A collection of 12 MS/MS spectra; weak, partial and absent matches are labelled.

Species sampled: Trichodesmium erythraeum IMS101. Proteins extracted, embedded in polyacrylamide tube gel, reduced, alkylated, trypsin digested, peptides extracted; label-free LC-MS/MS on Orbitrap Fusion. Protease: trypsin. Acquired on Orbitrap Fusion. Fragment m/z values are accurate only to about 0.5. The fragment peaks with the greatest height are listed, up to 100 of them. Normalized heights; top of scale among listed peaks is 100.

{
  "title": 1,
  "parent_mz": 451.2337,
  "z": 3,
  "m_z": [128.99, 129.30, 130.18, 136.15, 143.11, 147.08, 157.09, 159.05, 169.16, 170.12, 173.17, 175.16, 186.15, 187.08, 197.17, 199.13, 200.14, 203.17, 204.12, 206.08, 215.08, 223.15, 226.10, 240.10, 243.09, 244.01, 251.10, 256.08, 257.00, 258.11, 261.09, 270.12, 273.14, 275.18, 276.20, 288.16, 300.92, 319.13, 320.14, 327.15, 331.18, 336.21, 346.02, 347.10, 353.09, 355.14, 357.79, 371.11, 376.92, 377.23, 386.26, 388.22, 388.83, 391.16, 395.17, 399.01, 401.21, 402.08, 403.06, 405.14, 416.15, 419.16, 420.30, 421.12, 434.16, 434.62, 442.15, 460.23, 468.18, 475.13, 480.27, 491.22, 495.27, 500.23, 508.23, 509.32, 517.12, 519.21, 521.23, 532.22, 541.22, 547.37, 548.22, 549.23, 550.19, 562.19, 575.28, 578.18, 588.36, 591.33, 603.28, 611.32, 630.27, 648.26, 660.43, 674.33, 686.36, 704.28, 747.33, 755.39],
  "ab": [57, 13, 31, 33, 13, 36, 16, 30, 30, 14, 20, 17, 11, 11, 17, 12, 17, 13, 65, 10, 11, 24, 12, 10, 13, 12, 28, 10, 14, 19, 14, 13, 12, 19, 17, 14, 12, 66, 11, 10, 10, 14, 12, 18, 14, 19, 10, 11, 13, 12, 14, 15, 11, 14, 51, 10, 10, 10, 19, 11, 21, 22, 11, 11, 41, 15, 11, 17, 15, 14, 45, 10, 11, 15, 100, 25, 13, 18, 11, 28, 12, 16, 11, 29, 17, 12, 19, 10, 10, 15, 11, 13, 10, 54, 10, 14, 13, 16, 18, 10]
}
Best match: HISGLPVVDDN(deam)GK [firm]
Calculated monoisotopic mass: 1350.6779 Da | Residues the ladder does not order: H1-I2, S3-G4, L5-P6
Ions assigned: 508.23 [b5 or y10(2+)], 319.13 [y3], 204.12 [y2], 128.99 [y1-18], 648.26 [y6], 395.17 [b4], 434.16 [y4], 147.08 [y1], 549.23 [y5], 251.10 [b2], 223.15 [a2], 747.33 [y7], 603.28 [b12(2+)], 187.08 [y2-17]

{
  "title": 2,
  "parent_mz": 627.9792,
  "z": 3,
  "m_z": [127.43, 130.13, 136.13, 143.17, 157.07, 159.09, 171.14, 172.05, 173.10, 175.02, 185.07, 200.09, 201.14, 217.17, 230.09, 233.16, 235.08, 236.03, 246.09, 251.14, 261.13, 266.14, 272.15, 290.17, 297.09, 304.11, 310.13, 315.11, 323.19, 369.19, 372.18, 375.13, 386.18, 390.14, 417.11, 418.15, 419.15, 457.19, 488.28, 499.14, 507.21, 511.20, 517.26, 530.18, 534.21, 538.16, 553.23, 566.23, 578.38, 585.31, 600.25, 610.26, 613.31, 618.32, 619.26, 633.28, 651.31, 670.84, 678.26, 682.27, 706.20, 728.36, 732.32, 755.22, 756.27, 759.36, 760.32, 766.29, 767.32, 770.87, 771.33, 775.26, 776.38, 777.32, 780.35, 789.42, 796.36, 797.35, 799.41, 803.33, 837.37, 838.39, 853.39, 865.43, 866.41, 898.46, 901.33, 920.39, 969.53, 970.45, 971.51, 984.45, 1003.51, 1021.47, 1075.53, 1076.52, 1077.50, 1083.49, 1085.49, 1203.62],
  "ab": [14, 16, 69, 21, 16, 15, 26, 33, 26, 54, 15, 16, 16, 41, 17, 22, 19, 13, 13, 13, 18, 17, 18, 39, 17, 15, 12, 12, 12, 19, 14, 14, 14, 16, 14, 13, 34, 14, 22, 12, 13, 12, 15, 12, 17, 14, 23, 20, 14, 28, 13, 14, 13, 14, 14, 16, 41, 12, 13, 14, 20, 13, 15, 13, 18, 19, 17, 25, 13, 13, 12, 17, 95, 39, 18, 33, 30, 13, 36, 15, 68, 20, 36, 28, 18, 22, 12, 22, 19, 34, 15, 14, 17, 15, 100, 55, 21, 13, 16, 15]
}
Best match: GDGLAQAWLGHPIFEDR [firm]
Calculated monoisotopic mass: 1880.9169 Da | Residues the ladder does not order: G1-G3, A5-Q6
Ions assigned: 776.38 [y6], 175.02 [y1], 777.32 [y6+i], 290.17 [y2], 799.41 [b8], 419.15 [y3], 970.45 [y8], 172.05 [b4(2+)], 585.31 [a7], 566.23 [y4], 759.36 [y6-17], 969.53 [b10], 272.15 [y2-18], 230.09 [b3], 157.07 [y1-18], 1203.62 [b12], 732.32 [b14(2+)], 971.51 [y8+i], 159.09 [W immonium], 386.18 [a5], 457.19 [y7(2+) or b9(2+)], 770.87 [y13(2+)], 613.31 [b7], 1083.49 [y9], 315.11 [a4], 670.84 [y11(2+)]

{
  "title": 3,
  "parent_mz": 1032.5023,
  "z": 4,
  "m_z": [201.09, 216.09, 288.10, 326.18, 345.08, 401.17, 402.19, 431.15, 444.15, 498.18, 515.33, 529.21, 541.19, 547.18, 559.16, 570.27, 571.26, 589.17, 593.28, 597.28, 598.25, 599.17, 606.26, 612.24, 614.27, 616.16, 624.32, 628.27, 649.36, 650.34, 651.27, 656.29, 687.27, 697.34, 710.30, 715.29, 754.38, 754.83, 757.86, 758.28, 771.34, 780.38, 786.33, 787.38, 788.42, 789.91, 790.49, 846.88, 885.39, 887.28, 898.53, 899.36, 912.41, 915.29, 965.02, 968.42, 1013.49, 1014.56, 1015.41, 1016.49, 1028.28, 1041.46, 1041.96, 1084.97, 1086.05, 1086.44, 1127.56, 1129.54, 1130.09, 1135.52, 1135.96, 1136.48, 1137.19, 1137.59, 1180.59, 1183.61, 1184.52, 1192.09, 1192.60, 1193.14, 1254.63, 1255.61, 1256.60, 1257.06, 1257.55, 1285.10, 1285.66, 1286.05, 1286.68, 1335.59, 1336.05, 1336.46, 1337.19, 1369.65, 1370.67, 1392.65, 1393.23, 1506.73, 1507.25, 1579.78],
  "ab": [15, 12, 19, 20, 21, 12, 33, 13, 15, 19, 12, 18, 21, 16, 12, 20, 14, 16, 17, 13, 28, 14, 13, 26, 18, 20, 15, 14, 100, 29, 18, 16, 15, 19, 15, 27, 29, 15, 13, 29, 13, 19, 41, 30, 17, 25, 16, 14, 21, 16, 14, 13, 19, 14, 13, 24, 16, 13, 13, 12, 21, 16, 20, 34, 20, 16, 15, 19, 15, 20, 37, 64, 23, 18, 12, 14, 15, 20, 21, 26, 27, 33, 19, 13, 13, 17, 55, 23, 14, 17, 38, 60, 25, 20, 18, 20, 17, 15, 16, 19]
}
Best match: VDGN(deam)GDGVAEISTQLTGEITSFIEDAHDAGLQVHPYTLR [fair]
Ions assigned: 649.36 [y5], 786.33 [b9 or y6], 1336.05 [y24(2+)], 1135.96 [y20(2+)], 1084.97 [y19(2+)], 650.34 [y5+i], 758.28 [a9], 598.25 [b7-18], 1254.63 [y11], 715.29 [b8], 541.19 [b6-18], 1369.65 [y12], 616.16 [b7], 1192.09 [y21(2+)], 1392.65 [y25(2+)], 288.10 [y2], 1370.67 [y12+i], 1285.10 [y23(2+)], 1507.25 [y27(2+)], 1013.49 [y8], 1506.73 [y13], 444.15 [b5], 687.27 [a8], 915.29 [b10], 846.88 [y15(2+)], 1183.61 [y10], 559.16 [b6]

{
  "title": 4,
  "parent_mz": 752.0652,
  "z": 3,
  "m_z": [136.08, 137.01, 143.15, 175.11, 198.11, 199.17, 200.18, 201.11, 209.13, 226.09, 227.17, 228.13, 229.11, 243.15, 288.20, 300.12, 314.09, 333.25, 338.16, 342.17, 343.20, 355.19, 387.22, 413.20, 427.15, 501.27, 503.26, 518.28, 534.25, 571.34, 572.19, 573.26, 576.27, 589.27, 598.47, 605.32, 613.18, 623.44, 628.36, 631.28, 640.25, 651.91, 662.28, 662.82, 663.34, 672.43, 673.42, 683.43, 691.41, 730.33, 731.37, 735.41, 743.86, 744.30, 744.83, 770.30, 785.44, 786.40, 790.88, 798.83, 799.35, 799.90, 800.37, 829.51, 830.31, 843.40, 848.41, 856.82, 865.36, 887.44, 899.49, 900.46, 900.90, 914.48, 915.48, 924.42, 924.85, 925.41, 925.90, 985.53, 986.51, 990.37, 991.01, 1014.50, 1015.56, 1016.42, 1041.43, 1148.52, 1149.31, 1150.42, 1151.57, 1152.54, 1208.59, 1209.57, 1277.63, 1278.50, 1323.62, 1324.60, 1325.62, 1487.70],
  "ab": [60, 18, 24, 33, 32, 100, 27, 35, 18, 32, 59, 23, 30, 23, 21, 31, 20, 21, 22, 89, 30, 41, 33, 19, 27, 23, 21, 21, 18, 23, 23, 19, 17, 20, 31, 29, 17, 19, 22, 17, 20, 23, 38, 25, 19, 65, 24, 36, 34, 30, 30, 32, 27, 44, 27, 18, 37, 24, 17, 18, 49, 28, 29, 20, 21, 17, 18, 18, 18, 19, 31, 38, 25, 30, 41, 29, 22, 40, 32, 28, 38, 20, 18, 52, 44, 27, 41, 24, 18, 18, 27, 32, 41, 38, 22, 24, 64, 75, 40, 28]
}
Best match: LIDLANQYN(deam)GHDNITAIVIR [fair] / LIDLANQYNGHDN(deam)ITAIVIR [speculative]
Localization is not certain.
Ions assigned under the best match: 199.17 [a2], 342.17 [b3], 672.43 [y6], 1323.62 [y12], 136.08 [Y immonium], 227.17 [b2], 1014.50 [y9], 744.30 [y13(2+)], 1208.59 [y11], 1209.57 [y11+i], 662.28 [y12(2+)], 900.46 [y16(2+)], 785.44 [y7], 175.11 [y1], 387.22 [y3], 735.41 [b13(2+)], 899.49 [y8], 605.32 [y11(2+)], 1151.57 [y10], 673.42 [y6+i], 786.40 [y7+i], 571.34 [y5], 288.20 [y2], 314.09 [a3], 640.25 [b6], 209.13 [b2-18], 865.36 [y15(2+)], 576.27 [y10(2+)]

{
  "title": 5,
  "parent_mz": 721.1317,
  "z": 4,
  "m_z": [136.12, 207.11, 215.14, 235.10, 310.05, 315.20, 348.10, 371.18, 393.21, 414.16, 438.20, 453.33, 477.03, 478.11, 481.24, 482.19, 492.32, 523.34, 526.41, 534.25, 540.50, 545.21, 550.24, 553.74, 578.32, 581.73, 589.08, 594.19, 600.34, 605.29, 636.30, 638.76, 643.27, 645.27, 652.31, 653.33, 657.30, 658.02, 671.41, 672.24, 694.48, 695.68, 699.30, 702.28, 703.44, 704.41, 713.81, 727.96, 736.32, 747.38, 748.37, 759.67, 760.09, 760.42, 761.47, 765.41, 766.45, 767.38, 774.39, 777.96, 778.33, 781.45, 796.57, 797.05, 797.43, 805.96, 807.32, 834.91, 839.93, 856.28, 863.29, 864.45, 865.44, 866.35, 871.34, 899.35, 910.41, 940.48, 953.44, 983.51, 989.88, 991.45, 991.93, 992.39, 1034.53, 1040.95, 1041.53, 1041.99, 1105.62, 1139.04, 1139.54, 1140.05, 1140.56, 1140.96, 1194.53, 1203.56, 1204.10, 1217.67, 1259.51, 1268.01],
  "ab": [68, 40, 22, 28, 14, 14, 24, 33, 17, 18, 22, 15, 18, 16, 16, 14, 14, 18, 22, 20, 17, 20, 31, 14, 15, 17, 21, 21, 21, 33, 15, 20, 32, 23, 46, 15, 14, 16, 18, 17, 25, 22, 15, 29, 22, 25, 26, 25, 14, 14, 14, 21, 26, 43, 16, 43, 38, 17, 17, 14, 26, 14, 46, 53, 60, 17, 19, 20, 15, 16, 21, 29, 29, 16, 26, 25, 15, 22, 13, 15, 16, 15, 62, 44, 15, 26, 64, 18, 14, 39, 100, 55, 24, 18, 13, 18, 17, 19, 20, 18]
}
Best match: YALEQPVVADKIEQAVLQVLEQGYR + a sodium ion in place of a proton (+21.982 Da) (site open) [good]
Ions assigned: 1139.54 [y20(2+)], 136.12 [Y immonium], 1041.53 [y18(2+)], 991.93 [y17(2+)], 652.31 [y5], 992.39 [y8], 765.41 [y6], 207.11 [a2], 605.29 [b5], 864.45 [y7], 702.28 [b6 or y12(2+)], 235.10 [b2], 348.10 [b3], 834.91 [y14(2+)], 523.34 [y4], 653.33 [y5+i], 777.96 [y13(2+)], 747.38 [y6-18], 1105.62 [y9]

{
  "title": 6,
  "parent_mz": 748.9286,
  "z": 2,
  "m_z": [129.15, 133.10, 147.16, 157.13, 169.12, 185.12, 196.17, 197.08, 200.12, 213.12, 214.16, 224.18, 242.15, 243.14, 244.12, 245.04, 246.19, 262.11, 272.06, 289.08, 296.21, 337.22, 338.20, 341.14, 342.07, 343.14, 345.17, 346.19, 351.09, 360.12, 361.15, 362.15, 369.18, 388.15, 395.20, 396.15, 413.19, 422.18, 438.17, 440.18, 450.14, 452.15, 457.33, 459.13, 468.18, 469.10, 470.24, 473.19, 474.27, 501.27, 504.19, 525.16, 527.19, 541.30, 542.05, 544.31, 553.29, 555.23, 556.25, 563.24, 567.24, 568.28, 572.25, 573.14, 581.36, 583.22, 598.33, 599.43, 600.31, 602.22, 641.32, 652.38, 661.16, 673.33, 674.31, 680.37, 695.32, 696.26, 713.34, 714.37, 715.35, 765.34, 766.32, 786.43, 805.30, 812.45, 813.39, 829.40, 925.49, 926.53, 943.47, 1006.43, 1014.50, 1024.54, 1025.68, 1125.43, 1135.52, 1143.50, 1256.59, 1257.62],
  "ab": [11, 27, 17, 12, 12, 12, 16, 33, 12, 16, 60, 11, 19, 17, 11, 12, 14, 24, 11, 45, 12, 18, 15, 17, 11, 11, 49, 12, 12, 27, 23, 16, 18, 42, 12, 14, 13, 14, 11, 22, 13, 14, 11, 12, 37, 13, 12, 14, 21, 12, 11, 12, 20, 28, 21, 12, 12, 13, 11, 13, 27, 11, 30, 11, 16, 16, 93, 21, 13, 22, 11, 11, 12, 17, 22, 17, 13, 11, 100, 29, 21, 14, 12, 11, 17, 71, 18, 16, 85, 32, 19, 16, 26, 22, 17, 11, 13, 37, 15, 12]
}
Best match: LAC(cam)QVLVN(deam)GPVVVK [good]
Calculated monoisotopic mass: 1495.8432 Da | Residues the ladder does not order: L1-A2, C3-Q4, P10-V11
Ions assigned: 713.34 [y7], 598.33 [y6], 925.49 [y9], 812.45 [y8], 345.17 [y3], 926.53 [y9+i], 572.25 [b5], 714.37 [y7+i], 541.30 [y5], 1024.54 [y10], 599.43 [y6+i], 813.39 [y8+i], 147.16 [y1], 1025.68 [y10+i], 473.19 [b4], 246.19 [y2], 1135.52 [b11-17], 555.23 [b5-17], 185.12 [b2], 157.13 [a2], 544.31 [a5], 573.14 [b5+i]

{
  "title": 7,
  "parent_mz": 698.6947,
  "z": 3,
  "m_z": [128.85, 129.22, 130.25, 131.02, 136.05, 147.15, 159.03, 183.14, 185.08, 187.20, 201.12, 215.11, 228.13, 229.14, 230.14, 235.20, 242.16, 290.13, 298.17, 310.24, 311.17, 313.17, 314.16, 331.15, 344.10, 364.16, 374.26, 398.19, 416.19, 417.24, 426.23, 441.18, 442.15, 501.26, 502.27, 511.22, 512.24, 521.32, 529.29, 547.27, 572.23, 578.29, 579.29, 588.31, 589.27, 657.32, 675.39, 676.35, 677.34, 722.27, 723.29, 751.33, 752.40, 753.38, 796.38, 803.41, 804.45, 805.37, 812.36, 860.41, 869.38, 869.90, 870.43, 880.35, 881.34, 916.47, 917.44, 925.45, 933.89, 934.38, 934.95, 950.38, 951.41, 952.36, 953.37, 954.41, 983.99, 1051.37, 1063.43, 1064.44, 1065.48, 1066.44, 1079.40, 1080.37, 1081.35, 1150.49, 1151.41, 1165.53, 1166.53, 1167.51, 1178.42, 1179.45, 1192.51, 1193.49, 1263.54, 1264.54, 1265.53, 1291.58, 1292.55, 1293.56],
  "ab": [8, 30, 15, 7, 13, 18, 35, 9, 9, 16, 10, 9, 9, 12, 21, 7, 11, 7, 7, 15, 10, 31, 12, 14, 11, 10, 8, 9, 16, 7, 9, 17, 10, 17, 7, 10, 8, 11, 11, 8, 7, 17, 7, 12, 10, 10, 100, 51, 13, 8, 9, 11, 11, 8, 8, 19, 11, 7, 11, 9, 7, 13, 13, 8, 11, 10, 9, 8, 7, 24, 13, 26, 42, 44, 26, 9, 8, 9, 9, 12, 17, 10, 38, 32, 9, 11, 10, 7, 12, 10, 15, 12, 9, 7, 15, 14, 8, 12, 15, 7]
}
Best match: no reliable match

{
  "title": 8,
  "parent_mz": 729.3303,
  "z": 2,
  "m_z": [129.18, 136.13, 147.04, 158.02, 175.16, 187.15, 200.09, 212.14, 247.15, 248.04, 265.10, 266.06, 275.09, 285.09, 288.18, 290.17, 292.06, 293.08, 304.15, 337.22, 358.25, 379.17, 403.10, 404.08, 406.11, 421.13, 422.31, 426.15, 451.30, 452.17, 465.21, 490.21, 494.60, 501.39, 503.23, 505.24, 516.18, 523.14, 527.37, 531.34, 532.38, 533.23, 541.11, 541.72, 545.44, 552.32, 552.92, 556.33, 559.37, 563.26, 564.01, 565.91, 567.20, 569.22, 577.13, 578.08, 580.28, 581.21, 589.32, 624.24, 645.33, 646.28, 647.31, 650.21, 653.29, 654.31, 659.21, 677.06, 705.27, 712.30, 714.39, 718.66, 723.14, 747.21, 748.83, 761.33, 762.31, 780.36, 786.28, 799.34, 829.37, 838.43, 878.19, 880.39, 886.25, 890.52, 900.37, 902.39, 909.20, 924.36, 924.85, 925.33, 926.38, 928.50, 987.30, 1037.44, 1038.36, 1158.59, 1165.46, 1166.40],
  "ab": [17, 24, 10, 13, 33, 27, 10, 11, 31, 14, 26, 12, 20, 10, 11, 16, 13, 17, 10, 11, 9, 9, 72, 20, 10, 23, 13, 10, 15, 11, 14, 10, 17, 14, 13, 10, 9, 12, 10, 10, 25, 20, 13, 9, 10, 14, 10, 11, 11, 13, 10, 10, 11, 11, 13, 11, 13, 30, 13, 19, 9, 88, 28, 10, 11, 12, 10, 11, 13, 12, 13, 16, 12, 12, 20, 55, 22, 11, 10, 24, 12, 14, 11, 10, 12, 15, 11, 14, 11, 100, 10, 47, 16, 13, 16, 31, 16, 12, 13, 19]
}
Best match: EYQIYN(deam)GGIEDR [firm]
Calculated monoisotopic mass: 1456.6470 Da | Residues the ladder does not order: E1-Y2, I9-E10
Ions assigned: 924.36 [y8], 646.28 [y6], 403.10 [b3-18], 761.33 [y7], 175.16 [y1], 1037.44 [y9], 647.31 [y6+i], 265.10 [a2], 532.38 [y4], 136.13 [Y immonium], 421.13 [b3], 762.31 [y7+i], 275.09 [b2-18], 293.08 [b2], 290.17 [y2], 1038.36 [y9+i], 158.02 [y1-17], 1165.46 [y10], 589.32 [y5], 516.18 [b4-18]

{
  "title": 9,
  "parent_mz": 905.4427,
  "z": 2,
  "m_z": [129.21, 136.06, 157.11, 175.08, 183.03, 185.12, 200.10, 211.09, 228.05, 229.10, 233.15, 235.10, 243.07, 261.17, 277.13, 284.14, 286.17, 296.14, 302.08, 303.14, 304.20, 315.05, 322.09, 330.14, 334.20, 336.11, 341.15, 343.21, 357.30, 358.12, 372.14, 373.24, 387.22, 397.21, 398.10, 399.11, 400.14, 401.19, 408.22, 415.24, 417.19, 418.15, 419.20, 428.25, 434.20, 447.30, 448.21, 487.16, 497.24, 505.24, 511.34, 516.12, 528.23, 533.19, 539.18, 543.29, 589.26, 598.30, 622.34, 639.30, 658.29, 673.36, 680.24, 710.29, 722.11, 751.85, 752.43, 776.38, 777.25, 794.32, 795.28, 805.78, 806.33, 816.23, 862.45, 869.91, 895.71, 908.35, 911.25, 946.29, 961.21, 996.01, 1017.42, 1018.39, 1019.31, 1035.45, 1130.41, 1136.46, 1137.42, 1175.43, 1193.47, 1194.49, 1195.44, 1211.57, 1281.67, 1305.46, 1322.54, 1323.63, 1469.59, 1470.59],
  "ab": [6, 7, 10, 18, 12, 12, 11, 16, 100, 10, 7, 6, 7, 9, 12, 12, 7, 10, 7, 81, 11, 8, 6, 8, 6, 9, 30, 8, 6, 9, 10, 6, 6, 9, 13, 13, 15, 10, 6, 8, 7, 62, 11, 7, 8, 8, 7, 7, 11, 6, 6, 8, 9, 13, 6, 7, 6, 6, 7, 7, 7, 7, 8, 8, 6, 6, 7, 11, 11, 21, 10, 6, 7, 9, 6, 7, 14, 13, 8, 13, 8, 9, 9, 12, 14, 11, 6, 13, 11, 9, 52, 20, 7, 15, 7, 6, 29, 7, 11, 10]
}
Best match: LNIFEGTQLNFDN(deam)GAR [firm]
Calculated monoisotopic mass: 1808.8693 Da | Residues the ladder does not order: L1-N2, Q8-L9, G14-A15
Ions assigned: 228.05 [b2], 303.14 [y3], 418.15 [y4], 1193.47 [y11], 341.15 [b3], 1322.54 [y12], 794.32 [y7], 1194.49 [y11+i], 175.08 [y1], 211.09 [b2-17], 400.14 [y4-18], 533.19 [y5], 1136.46 [y10], 1018.39 [y9-17], 776.38 [y7-18], 1469.59 [y13], 1035.45 [y9], 200.10 [a2], 1137.42 [y10+i], 419.20 [y4+i], 157.11 [y1-18], 795.28 [y7+i], 1470.59 [y13+i], 1017.42 [y9-18], 516.12 [y5-17], 680.24 [y6], 286.17 [y3-17], 1323.63 [y12+i], 1305.46 [y12-17], 1130.41 [b10], 589.26 [a5]

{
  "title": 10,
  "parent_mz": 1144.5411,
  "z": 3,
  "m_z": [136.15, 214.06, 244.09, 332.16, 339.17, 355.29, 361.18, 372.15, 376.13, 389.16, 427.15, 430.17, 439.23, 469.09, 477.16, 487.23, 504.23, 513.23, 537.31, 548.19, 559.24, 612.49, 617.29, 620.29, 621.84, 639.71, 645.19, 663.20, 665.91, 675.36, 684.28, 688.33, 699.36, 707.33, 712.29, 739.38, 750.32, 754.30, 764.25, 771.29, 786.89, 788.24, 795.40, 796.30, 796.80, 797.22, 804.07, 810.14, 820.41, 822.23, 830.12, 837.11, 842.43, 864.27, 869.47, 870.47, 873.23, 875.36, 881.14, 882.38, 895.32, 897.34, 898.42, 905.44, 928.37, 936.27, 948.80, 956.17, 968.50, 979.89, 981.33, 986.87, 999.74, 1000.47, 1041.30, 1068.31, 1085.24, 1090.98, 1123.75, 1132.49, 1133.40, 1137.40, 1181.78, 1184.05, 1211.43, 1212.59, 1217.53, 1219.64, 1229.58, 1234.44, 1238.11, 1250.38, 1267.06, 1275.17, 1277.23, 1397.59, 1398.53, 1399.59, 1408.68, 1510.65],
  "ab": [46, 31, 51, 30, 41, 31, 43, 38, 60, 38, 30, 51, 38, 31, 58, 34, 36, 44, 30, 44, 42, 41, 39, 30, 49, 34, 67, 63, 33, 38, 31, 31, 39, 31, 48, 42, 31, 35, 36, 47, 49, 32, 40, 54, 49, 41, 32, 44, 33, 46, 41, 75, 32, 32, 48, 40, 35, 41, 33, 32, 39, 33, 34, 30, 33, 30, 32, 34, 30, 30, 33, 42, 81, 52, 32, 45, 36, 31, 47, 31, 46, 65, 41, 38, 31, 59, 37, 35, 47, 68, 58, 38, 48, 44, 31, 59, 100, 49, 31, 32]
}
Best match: unassigned

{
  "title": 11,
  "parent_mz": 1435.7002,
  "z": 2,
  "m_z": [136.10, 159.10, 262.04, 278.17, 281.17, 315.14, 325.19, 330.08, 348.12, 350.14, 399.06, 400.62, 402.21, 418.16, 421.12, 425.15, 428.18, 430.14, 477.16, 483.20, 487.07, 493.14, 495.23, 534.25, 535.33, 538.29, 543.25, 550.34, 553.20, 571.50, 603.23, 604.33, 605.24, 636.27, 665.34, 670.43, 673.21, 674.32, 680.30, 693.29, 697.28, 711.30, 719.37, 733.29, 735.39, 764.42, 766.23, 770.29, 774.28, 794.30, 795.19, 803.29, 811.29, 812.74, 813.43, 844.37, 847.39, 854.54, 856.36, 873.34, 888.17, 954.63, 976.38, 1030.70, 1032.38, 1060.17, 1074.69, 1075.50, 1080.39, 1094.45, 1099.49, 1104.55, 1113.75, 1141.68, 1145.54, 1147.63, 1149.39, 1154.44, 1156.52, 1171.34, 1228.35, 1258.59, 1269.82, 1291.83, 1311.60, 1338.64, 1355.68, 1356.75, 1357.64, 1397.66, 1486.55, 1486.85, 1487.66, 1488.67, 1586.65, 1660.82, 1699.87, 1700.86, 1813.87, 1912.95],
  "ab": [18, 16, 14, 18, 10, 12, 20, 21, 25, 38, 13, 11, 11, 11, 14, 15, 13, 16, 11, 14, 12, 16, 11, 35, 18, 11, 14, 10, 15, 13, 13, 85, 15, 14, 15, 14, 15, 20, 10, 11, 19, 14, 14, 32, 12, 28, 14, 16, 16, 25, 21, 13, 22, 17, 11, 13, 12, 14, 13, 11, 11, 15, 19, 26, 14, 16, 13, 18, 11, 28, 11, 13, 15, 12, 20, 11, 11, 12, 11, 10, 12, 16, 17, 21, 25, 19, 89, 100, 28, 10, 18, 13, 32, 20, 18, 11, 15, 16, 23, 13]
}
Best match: PSYWYNFVNNVMPLNNALEGGTTIR [firm]
Calculated monoisotopic mass: 2869.3857 Da | Residues the ladder does not order: P1-Y3, N10-V11, N15-L18, G20-R25
Ions assigned: 1355.68 [y13], 604.33 [y6], 534.25 [b4], 733.29 [y7], 1487.66 [a12], 1030.70 [y19(2+)], 348.12 [b3], 794.30 [b6-17], 1813.87 [y17], 811.29 [b6], 330.08 [b3-18], 1145.54 [y11], 1338.64 [y13-17], 697.28 [b5], 136.10 [Y immonium], 1700.86 [y16+i], 1258.59 [y12], 159.10 [W immonium], 1699.87 [y16], 605.24 [y6+i], 1486.85 [y14], 1912.95 [y18], 1154.44 [b9-17], 1171.34 [b9]

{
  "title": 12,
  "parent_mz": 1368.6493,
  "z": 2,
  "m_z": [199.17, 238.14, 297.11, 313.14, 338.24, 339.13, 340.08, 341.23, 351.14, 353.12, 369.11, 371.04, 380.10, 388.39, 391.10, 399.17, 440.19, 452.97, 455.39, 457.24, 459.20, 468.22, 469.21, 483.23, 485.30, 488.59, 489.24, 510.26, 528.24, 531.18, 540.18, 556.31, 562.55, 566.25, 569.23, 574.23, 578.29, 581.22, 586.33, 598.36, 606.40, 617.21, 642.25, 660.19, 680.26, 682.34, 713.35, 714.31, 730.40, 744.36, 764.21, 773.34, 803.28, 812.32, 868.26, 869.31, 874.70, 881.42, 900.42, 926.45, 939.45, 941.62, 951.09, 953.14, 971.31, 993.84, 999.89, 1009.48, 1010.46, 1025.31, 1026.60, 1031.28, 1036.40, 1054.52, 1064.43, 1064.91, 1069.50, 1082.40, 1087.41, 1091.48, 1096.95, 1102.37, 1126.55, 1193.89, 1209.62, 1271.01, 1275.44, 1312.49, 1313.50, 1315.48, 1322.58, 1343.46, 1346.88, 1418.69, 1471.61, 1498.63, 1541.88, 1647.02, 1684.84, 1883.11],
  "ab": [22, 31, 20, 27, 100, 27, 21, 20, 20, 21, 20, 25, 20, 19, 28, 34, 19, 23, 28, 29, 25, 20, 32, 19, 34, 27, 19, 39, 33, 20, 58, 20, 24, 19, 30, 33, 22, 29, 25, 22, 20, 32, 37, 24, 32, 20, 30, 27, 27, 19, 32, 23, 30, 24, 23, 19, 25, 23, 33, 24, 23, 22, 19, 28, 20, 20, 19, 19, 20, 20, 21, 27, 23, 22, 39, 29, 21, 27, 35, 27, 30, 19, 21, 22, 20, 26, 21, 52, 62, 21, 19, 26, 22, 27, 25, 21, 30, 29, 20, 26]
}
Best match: AAIPELSPC(cam)IQGWPSENIFDGDYR as its M+1 isotope [tentative]
Ions assigned: 338.24 [y2], 1312.49 [y11], 510.26 [y4], 238.14 [b3-18], 939.45 [b9], 353.12 [b4], 1498.63 [y12], 682.34 [b7]